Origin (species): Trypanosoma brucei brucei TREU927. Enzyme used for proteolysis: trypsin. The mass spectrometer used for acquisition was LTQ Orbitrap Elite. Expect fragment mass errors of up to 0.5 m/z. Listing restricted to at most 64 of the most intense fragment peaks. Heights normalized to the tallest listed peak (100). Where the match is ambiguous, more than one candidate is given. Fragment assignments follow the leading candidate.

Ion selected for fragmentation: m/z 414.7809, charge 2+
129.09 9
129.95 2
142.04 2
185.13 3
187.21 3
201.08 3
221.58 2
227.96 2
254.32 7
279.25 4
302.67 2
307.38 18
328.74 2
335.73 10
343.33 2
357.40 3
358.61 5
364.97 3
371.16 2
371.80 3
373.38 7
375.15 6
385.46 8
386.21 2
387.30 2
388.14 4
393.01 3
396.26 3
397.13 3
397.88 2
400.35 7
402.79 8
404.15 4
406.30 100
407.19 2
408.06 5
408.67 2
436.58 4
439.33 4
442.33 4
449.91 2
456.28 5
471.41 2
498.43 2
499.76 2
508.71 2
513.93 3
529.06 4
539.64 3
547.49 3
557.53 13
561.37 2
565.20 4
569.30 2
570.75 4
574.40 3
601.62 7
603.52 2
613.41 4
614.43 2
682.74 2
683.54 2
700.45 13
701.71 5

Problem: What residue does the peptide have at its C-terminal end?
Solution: Lysine, i.e. K.

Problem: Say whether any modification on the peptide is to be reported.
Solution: No, none.

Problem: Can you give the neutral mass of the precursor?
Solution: Neutral mass = 2 × (m/z − 1.00728) = 827.547 Da.

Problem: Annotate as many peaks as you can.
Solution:
373.38 → y3 +LIK
700.45 → y6 +VLD
456.28 → b4
129.09 → y1-18
439.33 → b4-17

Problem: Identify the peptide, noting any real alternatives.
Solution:
#1 KVLDLIK	0.95

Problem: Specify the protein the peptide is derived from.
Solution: 40S ribosomal protein S4 (Tb11.02.1085, Q386F2), residues 165 to 171.

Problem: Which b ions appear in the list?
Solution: b4.

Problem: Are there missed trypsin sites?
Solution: Number missed: 1, directly after K1.